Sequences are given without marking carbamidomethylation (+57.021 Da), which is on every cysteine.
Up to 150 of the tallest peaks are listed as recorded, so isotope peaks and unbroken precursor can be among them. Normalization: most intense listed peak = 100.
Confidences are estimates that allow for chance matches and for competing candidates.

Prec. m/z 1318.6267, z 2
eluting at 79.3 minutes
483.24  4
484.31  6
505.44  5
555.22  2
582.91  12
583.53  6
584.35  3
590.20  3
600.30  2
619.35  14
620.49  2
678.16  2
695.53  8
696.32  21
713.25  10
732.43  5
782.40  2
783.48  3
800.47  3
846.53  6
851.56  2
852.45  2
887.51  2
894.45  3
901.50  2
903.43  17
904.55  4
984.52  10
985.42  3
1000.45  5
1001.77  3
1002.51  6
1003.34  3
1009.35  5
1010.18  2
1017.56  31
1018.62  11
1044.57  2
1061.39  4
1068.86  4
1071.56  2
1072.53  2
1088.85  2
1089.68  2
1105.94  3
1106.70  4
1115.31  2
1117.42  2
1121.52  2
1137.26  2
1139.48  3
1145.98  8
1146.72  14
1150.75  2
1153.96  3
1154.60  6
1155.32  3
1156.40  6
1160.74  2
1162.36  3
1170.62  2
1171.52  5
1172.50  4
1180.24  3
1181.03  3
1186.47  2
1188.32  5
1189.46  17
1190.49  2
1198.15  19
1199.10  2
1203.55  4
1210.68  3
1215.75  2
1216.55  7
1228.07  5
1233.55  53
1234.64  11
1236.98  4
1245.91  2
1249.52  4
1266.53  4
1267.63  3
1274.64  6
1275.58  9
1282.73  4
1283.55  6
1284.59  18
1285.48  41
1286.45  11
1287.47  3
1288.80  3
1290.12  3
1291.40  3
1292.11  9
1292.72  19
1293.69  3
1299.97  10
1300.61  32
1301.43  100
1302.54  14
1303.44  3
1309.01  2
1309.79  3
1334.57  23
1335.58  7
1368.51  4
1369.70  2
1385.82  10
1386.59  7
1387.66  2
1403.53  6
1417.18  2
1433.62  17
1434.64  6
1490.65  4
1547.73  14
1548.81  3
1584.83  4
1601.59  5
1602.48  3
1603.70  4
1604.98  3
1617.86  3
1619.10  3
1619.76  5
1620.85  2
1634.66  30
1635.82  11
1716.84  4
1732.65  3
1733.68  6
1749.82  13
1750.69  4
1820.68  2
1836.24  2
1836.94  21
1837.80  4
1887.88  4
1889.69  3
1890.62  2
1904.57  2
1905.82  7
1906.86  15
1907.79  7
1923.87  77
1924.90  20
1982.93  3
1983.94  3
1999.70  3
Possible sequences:
1) QISGDVISSDSNVTSENGNINNMIK (confident)
Calculated monoisotopic mass: 2635.2395 Da; Matched intensity: 57%; Backbone bonds with an ion: 16 of 24; Species: Saccharomyces cerevisiae; Order not fixed by the main ion series: Q1-I2, S3-V6, N21-K25
Fragment matches: 483.24 = b5-H2O, 484.31 = b5-NH3, 600.30 = b6, 619.35 = y5, 620.49 = y5 iso1, 696.32 = b7-NH3, 713.25 = b7, 732.43 = y6, 782.40 = b8-H2O, 783.48 = b8-NH3, 800.47 = b8, 846.53 = y7, 887.51 = b9, 903.43 = y8, 904.55 = y8 iso1, 984.52 = b10-H2O, 1000.45 = y9-NH3, 1002.51 = b10, 1003.34 = b10 iso1, 1017.56 = y9, 1018.62 = y9 iso1, 1071.56 = b11-H2O, 1146.72 = y10, 1186.47 = b12-NH3, 1198.15 = y23 2+, 1203.55 = b12, 1216.55 = y11-NH3, 1233.55 = y11, 1234.64 = y11 iso1, 1284.59 = b13-H2O, 1285.48 = b13-NH3, 1286.45 = b13-NH3 iso1, 1334.57 = y12, 1335.58 = y12 iso1, 1385.82 = b14-H2O, 1403.53 = b14, 1433.62 = y13, 1434.64 = y13 iso1, 1490.65 = b15, 1547.73 = y14, 1548.81 = y14 iso1, 1619.76 = b16, 1620.85 = b16 iso1, 1634.66 = y15, 1635.82 = y15 iso1, 1733.68 = b17, 1749.82 = y16, 1750.69 = y16 iso1, 1836.94 = y17, 1837.80 = y17 iso1, 1887.88 = b19-NH3, 1905.82 = y18-H2O, 1906.86 = y18-NH3, 1907.79 = y18-NH3 iso1, 1923.87 = y18, 1924.90 = y18 iso1

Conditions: The sample under study is from Saccharomyces cerevisiae. Experimental condition: run type: fraction series; material: daughter cells; time: one synchronized cell cycle from virgin G1 cells; fraction: 2. Proteolysis: trypsin. What were the spectra measured on? LTQ Orbitrap. Fragment masses are of low resolution, good to about 0.5 m/z.